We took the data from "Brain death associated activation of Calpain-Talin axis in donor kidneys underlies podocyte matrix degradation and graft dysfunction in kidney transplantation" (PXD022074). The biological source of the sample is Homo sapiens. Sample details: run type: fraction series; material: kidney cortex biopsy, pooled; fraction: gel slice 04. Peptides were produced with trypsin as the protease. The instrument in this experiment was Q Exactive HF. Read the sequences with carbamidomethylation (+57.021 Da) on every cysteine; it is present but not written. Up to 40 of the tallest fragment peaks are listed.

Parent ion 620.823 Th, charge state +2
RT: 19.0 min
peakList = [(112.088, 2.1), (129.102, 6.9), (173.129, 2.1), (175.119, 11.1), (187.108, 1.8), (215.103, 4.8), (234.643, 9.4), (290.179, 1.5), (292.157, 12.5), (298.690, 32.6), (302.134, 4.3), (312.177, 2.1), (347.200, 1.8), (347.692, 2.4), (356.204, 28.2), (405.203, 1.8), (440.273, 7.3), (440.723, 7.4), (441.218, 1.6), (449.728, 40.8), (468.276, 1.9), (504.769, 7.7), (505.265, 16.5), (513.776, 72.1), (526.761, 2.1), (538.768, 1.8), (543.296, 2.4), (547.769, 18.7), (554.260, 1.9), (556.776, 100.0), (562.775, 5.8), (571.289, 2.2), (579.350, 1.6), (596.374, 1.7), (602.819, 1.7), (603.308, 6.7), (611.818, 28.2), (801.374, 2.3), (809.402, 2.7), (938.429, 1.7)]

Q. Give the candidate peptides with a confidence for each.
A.
* VDSIDDRHRK	secure

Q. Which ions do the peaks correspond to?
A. y3 = 440.273, y4 = 596.374, y5++ = 356.204, y8++ = 513.776, y9++ = 571.289, b2 = 215.103, b3 = 302.134, b7 = 801.374, b8 = 938.429, b9++ = 547.769, y1-H2O = 129.102, y4-NH3 = 579.350, y5-H2O++ = 347.200, y5-NH3++ = 347.692, y6-NH3 = 809.402, y6-NH3++ = 405.203, y8-H2O++ = 504.769, y8-NH3++ = 505.265, y9-NH3++ = 562.775, b9-H2O++ = 538.768, a2 = 187.108, p-H2O++ = 611.818, imm(R-NH3) = 112.088

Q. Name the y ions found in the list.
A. y3, y4, y5, y8 and y9.